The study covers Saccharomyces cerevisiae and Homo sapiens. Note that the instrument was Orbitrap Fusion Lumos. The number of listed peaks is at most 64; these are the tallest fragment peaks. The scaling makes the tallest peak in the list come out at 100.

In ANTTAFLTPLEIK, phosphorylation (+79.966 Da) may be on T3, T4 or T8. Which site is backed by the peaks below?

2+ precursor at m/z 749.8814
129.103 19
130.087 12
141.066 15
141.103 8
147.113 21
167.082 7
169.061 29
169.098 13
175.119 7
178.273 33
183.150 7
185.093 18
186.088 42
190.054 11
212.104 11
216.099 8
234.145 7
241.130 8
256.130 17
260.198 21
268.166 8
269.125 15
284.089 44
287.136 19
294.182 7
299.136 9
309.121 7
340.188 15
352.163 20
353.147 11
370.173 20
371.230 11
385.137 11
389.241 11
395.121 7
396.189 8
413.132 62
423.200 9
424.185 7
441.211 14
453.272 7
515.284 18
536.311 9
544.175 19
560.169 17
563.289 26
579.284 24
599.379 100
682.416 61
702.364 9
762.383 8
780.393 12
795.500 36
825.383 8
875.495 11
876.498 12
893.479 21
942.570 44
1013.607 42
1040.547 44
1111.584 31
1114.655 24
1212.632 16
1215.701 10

The modification must be on T8, not on T4, to fit y7+ at 893.479, y8+ at 1040.547 and y9+ at 1111.584. Take y7+ at 893.479, y8+ at 1040.547 and y9+ at 1111.584: this evidence fits T8 and not T3. The modification is placed on T8, which gives ANTTAFLT[Phospho]PLEIK.

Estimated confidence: 0.99
Annotation: 147.113 = y1+, 260.198 = y2+, 389.241 = y3+, 599.379 = y5+, 780.393 = y6+, 893.479 = y7+, 1040.547 = y8+, 1111.584 = y9+, 1212.632 = y10+, 186.088 = b2+, 287.136 = b3+, 129.103 = y1-H2O+, 130.087 = y1-NH3+, 371.230 = y3-H2O+, 682.416 = y6-H3PO4+, 762.383 = y6-H2O+, 795.500 = y7-H3PO4+, 942.570 = y8-H3PO4+, 1013.607 = y9-H3PO4+, 1114.655 = y10-H3PO4+, 1215.701 = y11-H3PO4+, 169.061 = b2-NH3+, 269.125 = b3-H2O+, 370.173 = b4-H2O+, 441.211 = b5-H2O+, 216.099 = internal-NT, 340.188 = internal-PLE, 453.272 = internal-PLEI